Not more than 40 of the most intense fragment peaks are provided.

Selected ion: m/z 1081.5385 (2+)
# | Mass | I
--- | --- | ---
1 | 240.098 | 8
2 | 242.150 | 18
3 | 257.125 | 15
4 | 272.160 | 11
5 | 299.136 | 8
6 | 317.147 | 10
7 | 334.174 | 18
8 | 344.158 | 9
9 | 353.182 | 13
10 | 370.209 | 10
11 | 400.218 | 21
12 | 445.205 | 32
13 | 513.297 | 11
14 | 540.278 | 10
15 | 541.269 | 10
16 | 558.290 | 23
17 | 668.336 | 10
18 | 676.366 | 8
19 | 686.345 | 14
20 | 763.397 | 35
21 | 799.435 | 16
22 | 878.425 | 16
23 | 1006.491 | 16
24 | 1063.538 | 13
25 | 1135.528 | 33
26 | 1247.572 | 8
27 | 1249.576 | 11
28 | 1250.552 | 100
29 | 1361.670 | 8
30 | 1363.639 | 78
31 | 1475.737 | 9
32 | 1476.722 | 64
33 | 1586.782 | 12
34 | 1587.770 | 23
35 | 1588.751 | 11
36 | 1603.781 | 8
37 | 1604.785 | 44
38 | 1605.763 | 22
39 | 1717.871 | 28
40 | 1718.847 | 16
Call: TSQQLQLIDEQDSYIQSR(+10)
Est. probability: 99%
Modified residues: a heavy SILAC label on R18
Formula: C84[13C]6H146N22[15N]4O35
Error: +4.5 ppm
Bonds covered: 14 of 17
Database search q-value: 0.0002
From protein: Syntaxin-5 (STX5, Q13190)
Residues: 252-269
Residues the ladder does not order: T1-Q3, S17-R18
Fragment assignments:
1250.552	y10
1363.639	y11
1476.722	y12
1604.785	y13
763.397	y6
1135.528	y9
445.205	b4
1717.871	y14
1587.770	y13-NH3
558.290	b5
400.218	y3
242.150	int. QL
1006.491	y8
878.425	y7
799.435	b7
257.125	int. QQ
686.345	b6
1586.782	y13-H2O
513.297	y4
272.160	y2
317.147	b3
668.336	b6-H2O
541.269	b5-NH3
540.278	b5-H2O
370.209	int. QQL
344.158	int. SQQ
299.136	b3-H2O
676.366	y5

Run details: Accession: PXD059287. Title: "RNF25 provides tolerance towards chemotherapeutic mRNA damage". The sample was taken from Homo sapiens. Protease for the digest: trypsin. Acquired on Q Exactive Plus with HCD.